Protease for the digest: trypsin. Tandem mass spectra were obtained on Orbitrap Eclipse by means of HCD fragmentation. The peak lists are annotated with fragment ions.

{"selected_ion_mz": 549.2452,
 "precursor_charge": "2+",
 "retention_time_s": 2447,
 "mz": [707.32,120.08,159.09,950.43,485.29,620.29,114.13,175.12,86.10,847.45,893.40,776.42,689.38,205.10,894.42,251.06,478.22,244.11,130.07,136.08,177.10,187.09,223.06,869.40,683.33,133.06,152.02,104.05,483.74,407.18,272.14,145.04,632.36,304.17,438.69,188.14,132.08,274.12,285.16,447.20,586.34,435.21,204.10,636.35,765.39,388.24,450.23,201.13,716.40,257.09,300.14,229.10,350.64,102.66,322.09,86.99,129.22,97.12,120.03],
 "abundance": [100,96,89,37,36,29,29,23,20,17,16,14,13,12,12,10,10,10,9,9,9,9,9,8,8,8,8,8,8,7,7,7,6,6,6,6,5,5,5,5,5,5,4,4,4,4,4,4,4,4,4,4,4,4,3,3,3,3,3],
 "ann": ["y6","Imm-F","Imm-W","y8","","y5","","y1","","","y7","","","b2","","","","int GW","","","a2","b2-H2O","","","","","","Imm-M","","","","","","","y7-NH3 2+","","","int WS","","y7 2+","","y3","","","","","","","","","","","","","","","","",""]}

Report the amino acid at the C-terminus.
Residue: arginine (R).

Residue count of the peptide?
Residue count: 9.

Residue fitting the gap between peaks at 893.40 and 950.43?
The residue matching the gap of 57.03 is glycine (G), residue mass 57.02.

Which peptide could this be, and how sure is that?
  FGWSANMER (99%)

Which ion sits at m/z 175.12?
m/z 175.12 represents y1, namely the last residue (R), charge 1+.